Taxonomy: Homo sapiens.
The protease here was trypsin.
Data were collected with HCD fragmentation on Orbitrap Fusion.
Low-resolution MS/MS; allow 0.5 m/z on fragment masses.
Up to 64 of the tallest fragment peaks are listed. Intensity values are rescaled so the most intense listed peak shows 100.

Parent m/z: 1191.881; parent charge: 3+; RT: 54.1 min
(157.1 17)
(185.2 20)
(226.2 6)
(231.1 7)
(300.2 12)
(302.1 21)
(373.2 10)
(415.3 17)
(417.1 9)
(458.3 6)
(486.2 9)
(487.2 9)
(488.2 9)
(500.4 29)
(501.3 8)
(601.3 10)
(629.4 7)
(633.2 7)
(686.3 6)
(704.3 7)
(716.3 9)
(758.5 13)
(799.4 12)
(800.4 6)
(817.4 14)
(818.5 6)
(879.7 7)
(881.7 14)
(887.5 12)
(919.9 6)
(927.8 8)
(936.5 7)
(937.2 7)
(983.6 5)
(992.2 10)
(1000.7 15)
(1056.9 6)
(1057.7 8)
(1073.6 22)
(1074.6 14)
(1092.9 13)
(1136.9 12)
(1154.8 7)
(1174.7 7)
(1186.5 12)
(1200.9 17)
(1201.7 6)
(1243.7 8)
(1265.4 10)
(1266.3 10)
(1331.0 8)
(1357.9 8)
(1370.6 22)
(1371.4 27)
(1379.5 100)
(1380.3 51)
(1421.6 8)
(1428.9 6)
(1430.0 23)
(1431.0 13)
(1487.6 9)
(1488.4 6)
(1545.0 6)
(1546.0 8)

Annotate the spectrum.
- 157.1: a2
- 185.2: b2
- 300.2: b3
- 415.3: b4
- 486.2: b5
- 500.4: y4
- 501.3: y4 M+1
- 601.3: b6
- 629.4: y5
- 716.3: b7
- 758.5: y6
- 799.4: b8-H2O
- 800.4: b8-H2O M+1
- 817.4: b8
- 818.5: b8 M+1
- 879.7: y15++
- 887.5: y7
- 919.9: y24+++
- 936.5: y16++
- 992.2: y26+++ or y17-NH3++
- 1000.7: y17++
- 1056.9: y18++
- 1073.6: y8
- 1074.6: y8 M+1
- 1092.9: y19++
- 1174.7: b11
- 1200.9: y21++
- 1243.7: y10
- 1265.4: y22++
- 1331.0: y23++
- 1357.9: y11
- 1379.5: y24++
- 1428.9: y12
- 1430.0: y25++
- 1487.6: y26++
- 1545.0: y27++

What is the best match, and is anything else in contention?
LADDADDTPMEESALQNTNNANGIWEEEPKKK
Match confidence: 99%
Next best: none

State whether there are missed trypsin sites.
The peptide has 2, after K30 and K31.

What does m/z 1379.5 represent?
At m/z 1379.5: y24++, corresponding to the last 24 residues (PMEESALQNTNNANGIWEEEPKKK), charge 2+.

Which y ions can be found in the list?
y4, y5, y6, y7, y8, y10, y11, y12, y15, y16, y17, y18, y19, y21, y22, y23, y24, y25, y26 and y27.

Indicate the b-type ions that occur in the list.
b2, b3, b4, b5, b6, b7, b8 and b11.